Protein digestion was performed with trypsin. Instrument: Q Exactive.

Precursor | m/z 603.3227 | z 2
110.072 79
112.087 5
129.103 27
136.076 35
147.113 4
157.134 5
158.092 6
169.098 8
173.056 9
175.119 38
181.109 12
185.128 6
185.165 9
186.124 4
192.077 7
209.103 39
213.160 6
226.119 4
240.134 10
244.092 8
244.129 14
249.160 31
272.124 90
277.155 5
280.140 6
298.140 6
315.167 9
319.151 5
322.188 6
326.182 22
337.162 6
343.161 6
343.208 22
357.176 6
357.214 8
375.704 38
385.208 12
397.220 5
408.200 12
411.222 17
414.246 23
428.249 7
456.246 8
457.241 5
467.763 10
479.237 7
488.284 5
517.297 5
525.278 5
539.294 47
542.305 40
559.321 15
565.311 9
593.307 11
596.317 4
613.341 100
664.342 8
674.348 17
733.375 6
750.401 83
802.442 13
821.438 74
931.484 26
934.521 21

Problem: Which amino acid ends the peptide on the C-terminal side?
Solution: R (arginine).

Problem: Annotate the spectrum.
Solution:
m/z 175.12: y1+
m/z 343.21: y3+
m/z 414.25: y4+
m/z 542.31: y5+
m/z 613.34: y6+
m/z 750.40: y7+
m/z 375.70: y7++
m/z 821.44: y8+
m/z 411.22: y8++
m/z 934.52: y9+
m/z 467.76: y9++
m/z 517.30: y10++
m/z 173.06: b2+
m/z 272.12: b3+
m/z 385.21: b4+
m/z 456.25: b5+
m/z 593.31: b6+
m/z 664.34: b7+
m/z 158.09: y1-NH3+
m/z 326.18: y3-NH3+
m/z 397.22: y4-NH3+
m/z 525.28: y5-NH3+
m/z 596.32: y6-NH3+
m/z 733.38: y7-NH3+
m/z 244.13: a3+
m/z 357.21: a4+
m/z 428.25: a5+
m/z 565.31: a6+
m/z 157.13: int(LA-CO)
m/z 169.10: int(AP)
m/z 181.11: int(AH-CO)
m/z 185.13: int(LA)
m/z 185.17: int(VL-CO)
m/z 209.10: int(AH)
m/z 213.16: int(VL)
m/z 240.13: int(APA)
m/z 280.14: int(AHA)
m/z 322.19: int(LAH)
m/z 337.16: int(HAQ)
m/z 408.20: int(AHAQ)
m/z 110.07: immonium H
m/z 112.09: immonium R-NH3

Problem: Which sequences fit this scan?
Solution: GDVLAHAQAPAR (99%)
Likely also present: YIEKDAALER (2+, m/z 604.32): b2+ 277.16, y4+ 488.28, y5+ 559.32, y6+ 674.35, y7+ 802.44, y8+ 931.48